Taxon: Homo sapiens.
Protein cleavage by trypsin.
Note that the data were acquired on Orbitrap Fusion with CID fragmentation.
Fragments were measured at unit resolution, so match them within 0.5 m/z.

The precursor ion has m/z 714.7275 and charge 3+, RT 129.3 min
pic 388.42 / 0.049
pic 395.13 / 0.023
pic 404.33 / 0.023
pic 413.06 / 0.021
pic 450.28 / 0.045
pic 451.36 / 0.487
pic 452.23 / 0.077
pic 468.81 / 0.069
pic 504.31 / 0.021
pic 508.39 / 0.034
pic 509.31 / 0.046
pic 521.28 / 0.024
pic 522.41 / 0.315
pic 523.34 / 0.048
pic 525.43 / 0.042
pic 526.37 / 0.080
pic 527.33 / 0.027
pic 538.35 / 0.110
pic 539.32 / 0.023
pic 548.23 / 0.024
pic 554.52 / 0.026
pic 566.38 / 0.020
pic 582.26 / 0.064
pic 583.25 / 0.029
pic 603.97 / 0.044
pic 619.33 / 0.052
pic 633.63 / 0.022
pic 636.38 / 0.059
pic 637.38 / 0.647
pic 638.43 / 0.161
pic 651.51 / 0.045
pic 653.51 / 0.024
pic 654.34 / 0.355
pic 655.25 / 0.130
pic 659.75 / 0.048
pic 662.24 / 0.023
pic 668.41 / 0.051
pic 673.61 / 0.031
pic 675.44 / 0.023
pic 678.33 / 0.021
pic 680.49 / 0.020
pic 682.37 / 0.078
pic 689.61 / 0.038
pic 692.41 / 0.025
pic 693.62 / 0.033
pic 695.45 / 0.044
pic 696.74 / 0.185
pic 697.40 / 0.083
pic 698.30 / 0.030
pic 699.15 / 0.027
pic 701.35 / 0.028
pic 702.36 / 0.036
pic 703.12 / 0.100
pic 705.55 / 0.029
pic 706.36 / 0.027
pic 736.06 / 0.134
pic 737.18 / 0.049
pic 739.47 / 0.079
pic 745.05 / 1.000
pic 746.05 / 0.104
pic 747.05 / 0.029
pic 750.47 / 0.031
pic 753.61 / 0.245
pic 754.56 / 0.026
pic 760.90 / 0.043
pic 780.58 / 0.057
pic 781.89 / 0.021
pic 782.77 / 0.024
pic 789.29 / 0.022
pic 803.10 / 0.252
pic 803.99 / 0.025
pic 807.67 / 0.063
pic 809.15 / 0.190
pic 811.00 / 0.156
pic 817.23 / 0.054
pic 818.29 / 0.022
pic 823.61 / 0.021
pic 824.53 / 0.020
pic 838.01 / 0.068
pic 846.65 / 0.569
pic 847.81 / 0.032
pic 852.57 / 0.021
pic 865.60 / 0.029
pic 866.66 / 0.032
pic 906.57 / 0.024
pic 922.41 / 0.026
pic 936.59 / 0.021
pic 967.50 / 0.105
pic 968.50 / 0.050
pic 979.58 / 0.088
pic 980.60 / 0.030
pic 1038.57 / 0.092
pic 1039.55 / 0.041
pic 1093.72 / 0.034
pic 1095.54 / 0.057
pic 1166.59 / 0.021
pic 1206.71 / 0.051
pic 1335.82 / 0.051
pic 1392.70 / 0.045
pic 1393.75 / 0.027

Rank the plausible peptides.
VQANLGAPDINIEGLDAK(+304.21)
ID confidence: confident
Also possible: none

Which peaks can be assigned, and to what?
745.05,y11++
637.38,y3+
846.65,b17++
451.36,y1+
654.34,b7+
522.41,y2+
753.61,b15++
809.15,y13++
696.74,y10++ or b14++
638.43,y3+ 13C
811.00,b16++
736.06,y11-H2O++
655.25,b7+ 13C
538.35,b11-H2O++
979.58,b10+
526.37,b5+
452.23,y1+ 13C
636.38,b7-H2O+
1206.71,b12+
1335.82,b13+
523.34,y2+ 13C
509.31,b5-NH3+
1392.70,b14+
750.47,y4+
980.60,b10+ 13C
865.60,y14++
1393.75,b14+ 13C
527.33,b5+ 13C
936.59,y6+
566.38,b6-NH3+

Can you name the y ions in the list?
y1, y2, y3, y4, y6, y11, y13 and y14.

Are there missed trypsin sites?
No missed sites.

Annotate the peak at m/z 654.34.
At m/z 654.34 the ion is b7+, which denotes the first 7 residues (VQANLGA), charge 1+.

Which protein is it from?
Neuroblast differentiation-associated protein AHNAK (AHNAK, Q09666), residues 5164 to 5181.